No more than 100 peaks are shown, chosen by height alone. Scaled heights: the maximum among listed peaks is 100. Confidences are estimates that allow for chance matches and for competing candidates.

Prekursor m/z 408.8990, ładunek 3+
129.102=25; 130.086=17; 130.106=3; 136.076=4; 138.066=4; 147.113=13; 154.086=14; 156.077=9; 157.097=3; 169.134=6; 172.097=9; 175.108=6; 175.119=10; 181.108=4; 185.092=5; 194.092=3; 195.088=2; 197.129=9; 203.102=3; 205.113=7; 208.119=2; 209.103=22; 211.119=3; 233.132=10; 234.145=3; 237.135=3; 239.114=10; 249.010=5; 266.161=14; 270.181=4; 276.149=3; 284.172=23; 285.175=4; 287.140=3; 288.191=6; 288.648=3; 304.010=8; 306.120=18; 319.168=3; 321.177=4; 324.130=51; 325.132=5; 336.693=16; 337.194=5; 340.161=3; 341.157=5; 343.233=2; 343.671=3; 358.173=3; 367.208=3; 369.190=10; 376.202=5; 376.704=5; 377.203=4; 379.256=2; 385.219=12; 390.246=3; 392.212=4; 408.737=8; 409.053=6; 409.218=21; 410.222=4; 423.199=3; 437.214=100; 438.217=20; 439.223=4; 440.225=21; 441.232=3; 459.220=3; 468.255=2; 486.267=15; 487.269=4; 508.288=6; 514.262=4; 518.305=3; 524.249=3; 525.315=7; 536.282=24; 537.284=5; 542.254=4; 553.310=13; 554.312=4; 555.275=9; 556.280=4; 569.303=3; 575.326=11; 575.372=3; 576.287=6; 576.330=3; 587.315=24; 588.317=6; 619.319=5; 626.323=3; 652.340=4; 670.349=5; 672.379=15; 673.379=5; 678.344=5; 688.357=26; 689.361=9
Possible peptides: {"RPDALPGQSKR": "high"}
Chemical formula: C51H89N19O16
Intensity explained: 20%
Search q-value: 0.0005
Organism: Homo sapiens
Order not shown by the fragments: R1-P2, S9-K10
Ions assigned:
- 175.119: y1
- 237.135: b2-NH3
- 336.693: y6^2
- 337.194: y6^2 M+1
- 369.190: b3
- 390.246: y3
- 423.199: b4-NH3
- 440.225: b4
- 441.232: b4 M+1
- 486.267: y9^2
- 518.305: y4
- 525.315: a5
- 536.282: b5-NH3
- 537.284: b5-NH3 M+1
- 553.310: b5
- 554.312: b5 M+1
- 575.326: y5
- 576.330: y5 M+1
- 672.379: y6
- 673.379: y6 M+1
Probable second peptide in the scan: HADIVTTTTHK [z=3] - y1 147.113, b2 209.103, y2 284.172, b3 324.130, y3 385.219, b4 437.214, y5 587.315

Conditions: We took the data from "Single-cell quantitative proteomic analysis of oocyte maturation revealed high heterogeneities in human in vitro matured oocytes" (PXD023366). The sample comes from Homo sapiens. Experimental condition: material: oocyte (single cell); time: metaphase II; treatment: in vivo maturation. The sample was digested using trypsin. Note that the data were acquired on Q Exactive HF with HCD fragmentation.